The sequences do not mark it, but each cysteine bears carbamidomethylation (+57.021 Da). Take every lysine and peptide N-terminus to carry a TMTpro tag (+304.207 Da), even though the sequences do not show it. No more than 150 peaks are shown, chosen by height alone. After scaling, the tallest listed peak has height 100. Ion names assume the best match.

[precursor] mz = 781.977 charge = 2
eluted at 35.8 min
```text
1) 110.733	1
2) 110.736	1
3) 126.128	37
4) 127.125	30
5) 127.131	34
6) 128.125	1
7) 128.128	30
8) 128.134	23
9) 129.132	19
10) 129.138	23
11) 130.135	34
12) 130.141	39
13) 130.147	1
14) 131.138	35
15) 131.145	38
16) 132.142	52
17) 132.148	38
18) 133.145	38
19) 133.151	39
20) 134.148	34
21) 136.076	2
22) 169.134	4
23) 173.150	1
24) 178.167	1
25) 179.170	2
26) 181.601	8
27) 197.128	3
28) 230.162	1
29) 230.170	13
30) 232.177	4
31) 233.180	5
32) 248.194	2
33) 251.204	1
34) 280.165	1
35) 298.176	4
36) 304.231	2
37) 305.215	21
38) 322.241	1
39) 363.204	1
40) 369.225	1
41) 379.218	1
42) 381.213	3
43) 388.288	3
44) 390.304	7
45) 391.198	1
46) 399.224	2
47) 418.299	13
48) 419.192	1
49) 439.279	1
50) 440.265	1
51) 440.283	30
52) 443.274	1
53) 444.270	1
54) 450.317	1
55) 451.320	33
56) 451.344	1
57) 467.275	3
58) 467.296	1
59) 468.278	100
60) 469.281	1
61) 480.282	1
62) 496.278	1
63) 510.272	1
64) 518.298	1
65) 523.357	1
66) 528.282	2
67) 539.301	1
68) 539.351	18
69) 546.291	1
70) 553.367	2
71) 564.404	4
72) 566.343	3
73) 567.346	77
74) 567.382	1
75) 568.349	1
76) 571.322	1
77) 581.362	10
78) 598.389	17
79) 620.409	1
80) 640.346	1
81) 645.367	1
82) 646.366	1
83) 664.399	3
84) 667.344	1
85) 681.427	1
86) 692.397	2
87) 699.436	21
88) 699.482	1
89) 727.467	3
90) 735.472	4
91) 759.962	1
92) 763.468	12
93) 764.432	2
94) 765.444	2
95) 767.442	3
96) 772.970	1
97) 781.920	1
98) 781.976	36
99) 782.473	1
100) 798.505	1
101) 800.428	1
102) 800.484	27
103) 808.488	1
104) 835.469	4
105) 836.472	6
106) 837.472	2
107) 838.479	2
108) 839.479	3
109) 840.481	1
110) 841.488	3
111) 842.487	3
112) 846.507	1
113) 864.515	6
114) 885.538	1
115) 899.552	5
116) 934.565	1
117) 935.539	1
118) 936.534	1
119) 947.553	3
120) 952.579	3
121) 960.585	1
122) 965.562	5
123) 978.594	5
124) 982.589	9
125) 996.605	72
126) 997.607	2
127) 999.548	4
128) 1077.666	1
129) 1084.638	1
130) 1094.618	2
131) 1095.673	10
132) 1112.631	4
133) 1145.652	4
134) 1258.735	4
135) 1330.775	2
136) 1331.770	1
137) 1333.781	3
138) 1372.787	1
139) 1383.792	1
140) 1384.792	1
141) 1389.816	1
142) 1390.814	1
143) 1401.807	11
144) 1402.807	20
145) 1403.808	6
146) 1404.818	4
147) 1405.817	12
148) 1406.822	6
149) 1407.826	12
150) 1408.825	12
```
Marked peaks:
ion	m/z
y(1) +K	451.320
y(2) +F	598.389
y(3) +T	699.436
y(4) +T	800.484
y(5) +V	899.552
y(6) +P	996.605
y(7) +V	1095.673
b(1) +Y	468.278
b(2) +V	567.346
b(3) +P	664.399
b(4) +V	763.468
b(5) +T	864.515
b(6) +T	965.562
b(7) +F	1112.631
y(2)-NH3	581.362
y(3)-H2O	681.427
y(4)-H2O	782.473
y(6)-H2O	978.594
y(7)-H2O	1077.666
b(5)-H2O	846.507
b(6)-H2O	947.553
b(7)-H2O	1094.618
a(1)	440.283
a(2)	539.351
a(4)	735.472
a(7)	1084.638
parent-H2O 2+	772.970
parent 2+	781.976
int VP-CO	169.134
int VP	197.128
int PVT-H2O	280.165
int PVT	298.176
int PVTT	399.224
int PVTTF	546.291
Imm-Y	136.076
tag ion	305.215
reporter ion	126.128
reporter ion	127.125
reporter ion	127.131
reporter ion	128.125
reporter ion	128.128
reporter ion	128.134
reporter ion	129.132
reporter ion	129.138
reporter ion	130.135
reporter ion	130.141
reporter ion	130.147
reporter ion	131.138
reporter ion	131.145
reporter ion	132.142
reporter ion	132.148
reporter ion	133.145
reporter ion	133.151
reporter ion	134.148
b(1) M+1	469.281
b(2) M+1	568.349
y(6) M+1	997.607
Sequence: YVPVTTFK (high, 99%)
Modified residues: only the fixed ones; Explained intensity: 80%; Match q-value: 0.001; Source protein: Large ribosomal subunit protein eL31 (Rpl31, P62900); Protein positions: 108-115; Termini: one end was not made by the enzyme; Residues whose order the peaks leave open: none

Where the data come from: Sample: Mus musculus. Experimental condition: multiplex: pooled TMTpro-16plex channels of mixed experimental conditions. Digestion: trypsin. Which instrument and fragmentation? Orbitrap Eclipse and HCD.